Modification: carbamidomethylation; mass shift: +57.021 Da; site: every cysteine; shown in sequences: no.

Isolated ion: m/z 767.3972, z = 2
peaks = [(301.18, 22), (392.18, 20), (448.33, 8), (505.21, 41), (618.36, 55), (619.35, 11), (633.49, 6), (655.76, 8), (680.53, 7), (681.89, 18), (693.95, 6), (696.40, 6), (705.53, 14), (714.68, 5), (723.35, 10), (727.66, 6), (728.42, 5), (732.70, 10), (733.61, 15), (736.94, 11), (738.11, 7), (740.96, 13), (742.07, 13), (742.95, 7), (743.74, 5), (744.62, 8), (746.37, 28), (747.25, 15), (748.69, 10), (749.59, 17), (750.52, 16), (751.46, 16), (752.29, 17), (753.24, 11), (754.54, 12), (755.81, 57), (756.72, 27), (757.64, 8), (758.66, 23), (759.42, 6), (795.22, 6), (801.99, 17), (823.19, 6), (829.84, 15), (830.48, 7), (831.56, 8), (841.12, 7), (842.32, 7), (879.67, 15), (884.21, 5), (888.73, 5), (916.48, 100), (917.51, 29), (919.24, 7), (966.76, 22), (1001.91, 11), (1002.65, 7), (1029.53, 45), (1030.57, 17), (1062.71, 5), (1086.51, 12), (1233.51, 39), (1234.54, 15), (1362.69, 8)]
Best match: (+43.01)-QYGIIPWNAFPGK
Certainty: high
Modifications: carbamylation on the N-terminus
Precursor error: +1.5 ppm
Share of listed intensity explained: 46%
Organism: Mus musculus
Stretches of unproven order: Y2-G3, P6-A9, P11-K13
Fragment matches:
- y3, 301.18
- b3, 392.18
- y4, 448.33
- b4, 505.21
- b5, 618.36
- b5+i, 619.35
- y12^2, 681.89
- prec-H2O^2, 758.66
- y8, 916.48
- y8+i, 917.51
- y9, 1029.53
- y9+i, 1030.57
- b9, 1086.51
- b10, 1233.51
- b10+i, 1234.54
- y12, 1362.69

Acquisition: The sample was prepared from Mus musculus. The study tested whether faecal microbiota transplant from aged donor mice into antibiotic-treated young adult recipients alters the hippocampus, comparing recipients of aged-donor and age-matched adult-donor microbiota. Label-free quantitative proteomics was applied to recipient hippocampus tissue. Enzyme: trypsin. Instrument: Orbitrap Fusion ETD, CID. Expect fragment mass errors of up to 0.5 m/z.